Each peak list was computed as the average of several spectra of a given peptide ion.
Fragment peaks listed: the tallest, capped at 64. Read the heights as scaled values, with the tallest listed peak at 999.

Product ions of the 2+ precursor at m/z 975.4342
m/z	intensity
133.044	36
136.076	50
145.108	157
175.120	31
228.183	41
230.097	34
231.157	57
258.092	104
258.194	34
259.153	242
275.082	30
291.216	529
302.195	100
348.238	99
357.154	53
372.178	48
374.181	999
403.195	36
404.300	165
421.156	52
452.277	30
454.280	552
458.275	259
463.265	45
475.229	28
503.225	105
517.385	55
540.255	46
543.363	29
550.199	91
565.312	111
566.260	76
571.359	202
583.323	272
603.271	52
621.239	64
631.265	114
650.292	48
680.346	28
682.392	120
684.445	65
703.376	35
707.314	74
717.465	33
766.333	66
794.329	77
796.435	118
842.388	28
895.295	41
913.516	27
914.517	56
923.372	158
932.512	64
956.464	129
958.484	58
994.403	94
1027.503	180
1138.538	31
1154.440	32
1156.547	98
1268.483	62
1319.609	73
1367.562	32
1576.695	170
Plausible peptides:
* [iTRAQ4plex]-NDPC[Carbamidomethyl]YEAC[Carbamidomethyl]NVEYK[iTRAQ4plex]	very high, 99%
Modifications: an iTRAQ 4-plex tag on the N-terminus, carbamidomethylation on C4, carbamidomethylation on C8 and an iTRAQ 4-plex tag on K13; Chemical formula: C77[13C]6H124N20[15N]2O28S2; Theoretical neutral mass: 1948.8539 Da; Explained intensity: 72%; Cleavages seen: 11 of 12
Explained peaks:
m/z 133.044: imm. C(cam)
m/z 136.076: imm. Y
m/z 145.108: intact tag
m/z 230.097: int. PC[Carbamidomethyl]-CO
m/z 231.157: a1
m/z 258.092: int. PC[Carbamidomethyl]
m/z 259.153: b1
m/z 275.082: int. C[Carbamidomethyl]N
m/z 291.216: y1
m/z 357.154: b2-NH3
m/z 374.181: b2
m/z 421.156: int. PC[Carbamidomethyl]Y
m/z 454.280: y2
m/z 550.199: int. PC[Carbamidomethyl]YE
m/z 565.312: y3-H2O
m/z 583.323: y3
m/z 603.271: a4
m/z 621.239: int. PC[Carbamidomethyl]YEA
m/z 631.265: b4
m/z 682.392: y4
m/z 766.333: a5
m/z 794.329: b5
m/z 796.435: y5
m/z 923.372: b6
m/z 956.464: y6
m/z 994.403: b7
m/z 1027.503: y7
m/z 1138.538: y8-H2O
m/z 1154.440: b8
m/z 1156.547: y8
m/z 1268.483: b9
m/z 1319.609: y9
m/z 1367.562: b10
m/z 1576.695: y11

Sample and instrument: The biological source of the sample is Plasmodium falciparum. Fragmentation method: HCD.